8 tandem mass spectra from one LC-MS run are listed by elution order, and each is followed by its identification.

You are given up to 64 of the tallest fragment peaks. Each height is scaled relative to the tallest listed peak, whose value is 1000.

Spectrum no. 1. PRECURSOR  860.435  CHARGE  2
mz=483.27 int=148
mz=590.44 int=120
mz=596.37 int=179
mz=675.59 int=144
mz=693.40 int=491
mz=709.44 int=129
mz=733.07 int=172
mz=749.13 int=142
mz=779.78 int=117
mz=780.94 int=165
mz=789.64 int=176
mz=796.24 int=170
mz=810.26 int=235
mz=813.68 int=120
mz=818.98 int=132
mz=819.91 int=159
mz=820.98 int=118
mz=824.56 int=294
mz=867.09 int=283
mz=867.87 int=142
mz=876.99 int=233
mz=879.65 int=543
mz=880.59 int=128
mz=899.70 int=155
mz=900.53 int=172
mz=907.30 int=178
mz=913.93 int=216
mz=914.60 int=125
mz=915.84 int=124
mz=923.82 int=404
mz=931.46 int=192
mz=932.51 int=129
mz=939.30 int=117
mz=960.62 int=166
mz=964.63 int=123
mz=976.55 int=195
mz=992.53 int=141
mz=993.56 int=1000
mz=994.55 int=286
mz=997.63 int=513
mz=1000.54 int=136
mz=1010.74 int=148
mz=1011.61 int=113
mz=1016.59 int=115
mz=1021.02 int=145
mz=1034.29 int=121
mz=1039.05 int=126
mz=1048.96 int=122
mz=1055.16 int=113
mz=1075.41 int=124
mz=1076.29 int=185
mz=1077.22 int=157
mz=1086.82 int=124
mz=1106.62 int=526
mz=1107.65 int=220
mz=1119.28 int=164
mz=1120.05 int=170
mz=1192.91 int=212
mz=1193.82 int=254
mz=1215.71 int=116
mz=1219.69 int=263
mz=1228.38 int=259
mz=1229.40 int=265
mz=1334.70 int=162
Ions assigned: 483.27 b5-H2O; 590.44 y5; 596.37 b6-H2O; 693.40 y6; 709.44 b7-H2O; 879.65 y7; 880.59 y7 13C; 976.55 y8-NH3; 993.56 y8; 994.55 y8 13C; 1106.62 y9; 1107.65 y9 13C; 1219.69 y10; 1334.70 y11
Candidate sequences:
1) LGSQDLLNWCMQIAK [90%]

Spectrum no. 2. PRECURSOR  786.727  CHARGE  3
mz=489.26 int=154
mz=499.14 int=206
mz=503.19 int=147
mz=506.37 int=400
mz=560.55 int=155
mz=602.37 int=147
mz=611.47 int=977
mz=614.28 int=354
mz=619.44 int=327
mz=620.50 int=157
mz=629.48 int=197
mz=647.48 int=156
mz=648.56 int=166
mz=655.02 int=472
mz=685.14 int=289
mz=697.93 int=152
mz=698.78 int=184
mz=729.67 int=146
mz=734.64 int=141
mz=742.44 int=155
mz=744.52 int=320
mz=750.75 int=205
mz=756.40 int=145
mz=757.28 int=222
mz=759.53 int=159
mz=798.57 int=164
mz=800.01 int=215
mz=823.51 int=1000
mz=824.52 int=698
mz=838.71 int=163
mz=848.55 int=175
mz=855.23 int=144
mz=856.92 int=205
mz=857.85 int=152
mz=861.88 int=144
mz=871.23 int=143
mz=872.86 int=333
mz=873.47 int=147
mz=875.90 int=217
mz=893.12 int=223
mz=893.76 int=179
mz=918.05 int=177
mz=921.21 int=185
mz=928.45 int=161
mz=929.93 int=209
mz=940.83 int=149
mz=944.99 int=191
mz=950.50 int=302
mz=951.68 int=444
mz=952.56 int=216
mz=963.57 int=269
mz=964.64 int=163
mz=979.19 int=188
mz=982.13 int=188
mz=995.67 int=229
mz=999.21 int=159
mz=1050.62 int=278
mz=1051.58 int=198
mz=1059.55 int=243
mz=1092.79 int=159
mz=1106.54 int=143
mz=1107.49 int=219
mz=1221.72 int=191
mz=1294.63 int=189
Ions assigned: 506.37 y4; 602.37 y5-NH3; 619.44 y5; 620.50 y5 13C; 655.02 y11 2+; 698.78 y12 2+; 744.52 b6-NH3; 759.53 b13-H2O 2+; 823.51 y7; 848.55 b7; 872.86 y15 2+; 951.68 y8; 952.56 y8 13C; 963.57 b8; 964.64 b8 13C; 982.13 b17-H2O 2+; 1050.62 b9; 1051.58 b9 13C; 1294.63 b11
Candidate sequences:
1) LQQMLFSDSPFLQGFLQQCK [90%]

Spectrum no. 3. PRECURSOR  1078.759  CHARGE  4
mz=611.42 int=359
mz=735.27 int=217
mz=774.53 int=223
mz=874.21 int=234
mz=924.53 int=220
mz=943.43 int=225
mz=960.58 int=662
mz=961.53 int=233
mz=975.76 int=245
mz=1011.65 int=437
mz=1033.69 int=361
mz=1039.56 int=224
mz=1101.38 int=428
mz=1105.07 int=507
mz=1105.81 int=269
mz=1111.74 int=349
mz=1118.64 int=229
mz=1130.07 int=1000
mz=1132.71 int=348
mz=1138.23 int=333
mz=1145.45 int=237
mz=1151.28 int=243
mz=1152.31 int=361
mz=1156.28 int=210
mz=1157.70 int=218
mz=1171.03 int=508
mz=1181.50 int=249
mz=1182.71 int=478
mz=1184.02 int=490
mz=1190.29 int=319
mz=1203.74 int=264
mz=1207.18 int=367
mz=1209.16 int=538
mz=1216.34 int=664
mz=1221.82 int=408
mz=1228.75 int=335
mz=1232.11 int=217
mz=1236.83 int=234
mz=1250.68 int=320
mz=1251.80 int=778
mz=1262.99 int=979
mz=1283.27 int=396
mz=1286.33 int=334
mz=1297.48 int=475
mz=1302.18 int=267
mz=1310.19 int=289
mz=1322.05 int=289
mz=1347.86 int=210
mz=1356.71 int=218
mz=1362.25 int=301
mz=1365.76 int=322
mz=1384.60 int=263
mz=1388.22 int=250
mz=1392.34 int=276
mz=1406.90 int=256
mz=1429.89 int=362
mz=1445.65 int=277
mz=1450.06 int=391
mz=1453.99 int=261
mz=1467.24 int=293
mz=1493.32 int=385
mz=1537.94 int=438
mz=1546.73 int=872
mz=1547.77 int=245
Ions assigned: 774.53 b13 2+; 874.21 b15 2+; 924.53 y7; 1011.65 y8; 1182.71 y21 2+; 1203.74 y10-H2O; 1221.82 y10; 1347.86 b11; 1388.22 b25 2+; 1406.90 y12; 1453.99 b26 2+; 1537.94 y13
Candidate sequences:
1) GYTLVEYETYKEAQAAMEGLNGQDLMGQPISVDWCFVR [90%]

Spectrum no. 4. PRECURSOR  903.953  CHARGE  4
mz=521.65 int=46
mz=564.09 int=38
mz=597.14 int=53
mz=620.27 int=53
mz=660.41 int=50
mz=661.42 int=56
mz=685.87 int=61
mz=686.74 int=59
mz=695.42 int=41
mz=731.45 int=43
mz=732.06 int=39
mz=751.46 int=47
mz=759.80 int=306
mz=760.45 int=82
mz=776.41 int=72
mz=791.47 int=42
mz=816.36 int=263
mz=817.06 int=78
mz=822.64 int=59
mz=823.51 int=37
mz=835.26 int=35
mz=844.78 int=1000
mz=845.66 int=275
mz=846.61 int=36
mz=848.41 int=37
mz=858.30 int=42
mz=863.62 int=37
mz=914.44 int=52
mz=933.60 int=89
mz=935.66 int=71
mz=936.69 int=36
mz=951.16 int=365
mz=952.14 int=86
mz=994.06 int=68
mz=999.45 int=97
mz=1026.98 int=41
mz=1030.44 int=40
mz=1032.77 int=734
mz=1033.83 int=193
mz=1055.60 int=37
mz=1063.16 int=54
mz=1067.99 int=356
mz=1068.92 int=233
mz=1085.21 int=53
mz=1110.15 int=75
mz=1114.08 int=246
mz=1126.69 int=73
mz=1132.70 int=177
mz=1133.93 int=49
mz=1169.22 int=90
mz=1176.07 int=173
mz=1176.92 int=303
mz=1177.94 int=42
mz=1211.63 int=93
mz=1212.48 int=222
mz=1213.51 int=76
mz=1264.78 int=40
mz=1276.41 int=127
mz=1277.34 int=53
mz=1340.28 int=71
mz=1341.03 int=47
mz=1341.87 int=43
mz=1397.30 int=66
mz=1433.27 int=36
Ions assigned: 620.27 b6; 695.42 y6; 751.46 b7; 759.80 y13 2+; 816.36 y14 2+; 844.78 y15 2+ or y23-H2O 3+; 935.66 b9; 936.69 b9 13C; 1067.99 y19 2+; 1126.69 y10; 1176.07 y21 2+
Candidate sequences:
1) FQSSAVMALQEASEAYLVGLFEDTNLCAIHAKR [90%]

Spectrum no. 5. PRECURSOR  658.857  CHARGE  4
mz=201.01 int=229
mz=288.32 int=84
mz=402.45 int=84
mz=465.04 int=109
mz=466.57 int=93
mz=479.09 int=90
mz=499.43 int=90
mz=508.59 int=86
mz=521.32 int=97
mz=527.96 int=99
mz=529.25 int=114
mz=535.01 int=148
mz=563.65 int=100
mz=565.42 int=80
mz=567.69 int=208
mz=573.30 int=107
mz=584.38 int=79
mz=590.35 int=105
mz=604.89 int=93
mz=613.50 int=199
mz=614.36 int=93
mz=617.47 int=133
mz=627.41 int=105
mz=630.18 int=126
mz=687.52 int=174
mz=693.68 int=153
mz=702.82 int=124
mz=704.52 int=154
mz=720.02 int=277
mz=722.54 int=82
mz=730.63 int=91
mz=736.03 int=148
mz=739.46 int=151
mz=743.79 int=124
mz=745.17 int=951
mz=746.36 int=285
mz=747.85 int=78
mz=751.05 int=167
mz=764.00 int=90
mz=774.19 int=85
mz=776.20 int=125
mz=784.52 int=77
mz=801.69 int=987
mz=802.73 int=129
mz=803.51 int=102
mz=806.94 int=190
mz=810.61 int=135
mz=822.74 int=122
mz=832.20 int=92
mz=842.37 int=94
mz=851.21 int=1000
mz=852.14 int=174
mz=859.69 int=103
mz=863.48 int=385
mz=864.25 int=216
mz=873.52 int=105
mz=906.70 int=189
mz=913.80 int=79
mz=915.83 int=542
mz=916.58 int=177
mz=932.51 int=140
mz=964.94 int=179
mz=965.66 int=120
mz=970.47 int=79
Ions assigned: 590.35 b5; 693.68 y12 2+; 704.52 b6; 745.17 y13 2+; 801.69 y14 2+; 851.21 y15 2+; 915.83 y16 2+; 932.51 b8
Candidate sequences:
1) SQVQFNVEVLCQELTANIVKLEK [90%]

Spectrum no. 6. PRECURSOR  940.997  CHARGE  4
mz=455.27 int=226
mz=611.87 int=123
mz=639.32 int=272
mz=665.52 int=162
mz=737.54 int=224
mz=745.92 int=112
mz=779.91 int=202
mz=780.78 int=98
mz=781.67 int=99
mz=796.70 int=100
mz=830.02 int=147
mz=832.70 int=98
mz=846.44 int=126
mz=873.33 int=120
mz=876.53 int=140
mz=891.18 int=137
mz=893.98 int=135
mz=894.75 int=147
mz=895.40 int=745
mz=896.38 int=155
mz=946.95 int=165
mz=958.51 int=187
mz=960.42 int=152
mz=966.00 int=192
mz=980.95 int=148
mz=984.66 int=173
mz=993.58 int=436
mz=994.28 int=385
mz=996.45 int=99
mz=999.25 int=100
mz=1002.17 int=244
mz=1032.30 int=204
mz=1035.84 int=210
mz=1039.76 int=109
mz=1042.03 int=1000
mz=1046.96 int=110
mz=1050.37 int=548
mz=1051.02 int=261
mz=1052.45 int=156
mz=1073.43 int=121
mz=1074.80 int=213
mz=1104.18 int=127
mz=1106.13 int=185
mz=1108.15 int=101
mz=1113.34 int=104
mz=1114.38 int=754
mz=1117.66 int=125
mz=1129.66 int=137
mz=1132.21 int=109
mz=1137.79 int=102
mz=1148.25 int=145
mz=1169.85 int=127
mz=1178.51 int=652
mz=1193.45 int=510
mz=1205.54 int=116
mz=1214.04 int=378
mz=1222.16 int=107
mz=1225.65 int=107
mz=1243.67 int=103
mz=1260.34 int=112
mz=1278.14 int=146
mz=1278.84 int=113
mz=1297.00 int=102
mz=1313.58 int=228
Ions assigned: 455.27 y4-H2O; 639.32 b6; 993.58 y17 2+; 1050.37 y18 2+; 1052.45 b20 2+; 1074.80 y29 3+; 1114.38 y19 2+; 1178.51 y20 2+; 1193.45 y32 3+; 1214.04 y21 2+; 1313.58 y23 2+
Candidate sequences:
1) LAPEEVPLSAEAQAQQLAQELAWCVEQLELGLKR [90%]

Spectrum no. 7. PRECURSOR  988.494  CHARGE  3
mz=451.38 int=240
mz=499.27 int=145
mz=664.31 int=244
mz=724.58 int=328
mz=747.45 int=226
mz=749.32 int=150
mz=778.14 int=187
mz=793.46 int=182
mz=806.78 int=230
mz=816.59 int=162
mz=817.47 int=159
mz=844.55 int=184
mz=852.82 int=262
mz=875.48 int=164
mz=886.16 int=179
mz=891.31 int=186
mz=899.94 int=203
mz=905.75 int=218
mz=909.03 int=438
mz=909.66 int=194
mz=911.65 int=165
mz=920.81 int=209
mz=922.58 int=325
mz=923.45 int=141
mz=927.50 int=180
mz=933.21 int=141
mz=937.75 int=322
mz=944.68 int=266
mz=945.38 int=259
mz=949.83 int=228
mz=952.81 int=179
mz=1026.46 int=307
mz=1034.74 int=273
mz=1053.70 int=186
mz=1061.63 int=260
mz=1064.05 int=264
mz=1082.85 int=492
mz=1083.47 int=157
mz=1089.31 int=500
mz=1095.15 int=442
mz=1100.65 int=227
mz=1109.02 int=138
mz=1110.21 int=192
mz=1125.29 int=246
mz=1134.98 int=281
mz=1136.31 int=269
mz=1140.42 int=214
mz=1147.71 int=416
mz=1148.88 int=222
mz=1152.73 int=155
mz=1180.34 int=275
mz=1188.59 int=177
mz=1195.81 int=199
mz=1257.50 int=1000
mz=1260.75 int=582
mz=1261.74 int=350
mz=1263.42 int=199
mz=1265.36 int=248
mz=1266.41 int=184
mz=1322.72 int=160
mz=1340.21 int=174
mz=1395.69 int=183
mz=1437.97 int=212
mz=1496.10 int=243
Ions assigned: 451.38 y3; 747.45 y13 2+; 793.46 y6; 816.59 b7-H2O; 852.82 y15 2+; 909.03 y16 2+; 911.65 b17-H2O 2+; 920.81 b17 2+; 922.58 y7; 923.45 y7 13C; 1053.70 y8; 1147.71 b10; 1148.88 b10 13C; 1195.81 y21 2+ or y10; 1257.50 b23 2+; 1260.75 b11; 1261.74 b11 13C
Candidate sequences:
1) NTWGDFLEAILPLAVQAAMEENVEFR [90%]

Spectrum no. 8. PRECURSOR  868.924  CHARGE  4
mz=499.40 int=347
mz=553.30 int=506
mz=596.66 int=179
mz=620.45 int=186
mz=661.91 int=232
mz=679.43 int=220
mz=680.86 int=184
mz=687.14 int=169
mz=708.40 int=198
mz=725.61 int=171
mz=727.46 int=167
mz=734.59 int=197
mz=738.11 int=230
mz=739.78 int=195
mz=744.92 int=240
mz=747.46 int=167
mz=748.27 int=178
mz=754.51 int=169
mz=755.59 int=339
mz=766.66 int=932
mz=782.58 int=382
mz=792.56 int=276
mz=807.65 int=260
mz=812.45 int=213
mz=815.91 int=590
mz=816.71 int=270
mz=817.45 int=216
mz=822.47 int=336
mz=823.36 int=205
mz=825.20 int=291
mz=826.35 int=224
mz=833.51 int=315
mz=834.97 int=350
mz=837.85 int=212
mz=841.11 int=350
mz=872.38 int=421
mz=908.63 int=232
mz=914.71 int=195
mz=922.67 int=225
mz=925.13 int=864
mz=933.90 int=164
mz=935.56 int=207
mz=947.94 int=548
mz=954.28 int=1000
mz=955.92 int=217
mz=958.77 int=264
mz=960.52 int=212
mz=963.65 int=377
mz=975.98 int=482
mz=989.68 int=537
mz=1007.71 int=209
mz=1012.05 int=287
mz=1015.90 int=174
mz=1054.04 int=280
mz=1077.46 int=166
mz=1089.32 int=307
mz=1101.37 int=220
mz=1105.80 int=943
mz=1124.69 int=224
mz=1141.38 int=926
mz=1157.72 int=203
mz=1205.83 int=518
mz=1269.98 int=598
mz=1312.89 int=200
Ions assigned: 620.45 b6; 755.59 y7; 766.66 y14 2+; 815.91 y15 2+; 822.47 b8; 823.36 b8 13C; 872.38 y16 2+; 935.56 b9; 954.28 y17 2+; 989.68 y18 2+; 1054.04 y19 2+; 1105.80 y20 2+; 1141.38 y21 2+; 1205.83 y22 2+; 1269.98 y23 2+
Candidate sequences:
1) FQSSAVMALQEACEAYLVGLFEDTNLCAIHAK [90%]

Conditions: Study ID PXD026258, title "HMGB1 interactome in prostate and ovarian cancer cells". The sample originates from Homo sapiens. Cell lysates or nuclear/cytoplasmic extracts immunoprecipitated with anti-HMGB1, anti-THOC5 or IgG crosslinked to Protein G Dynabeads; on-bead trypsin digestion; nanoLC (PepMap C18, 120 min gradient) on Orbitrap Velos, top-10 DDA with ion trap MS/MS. Sample details: material: cancer cells. Proteins were subjected to digestion with trypsin. Fragmentation: CID; instrument: LTQ Orbitrap Velos. Fragments were measured at unit resolution, so match them within 0.5 m/z.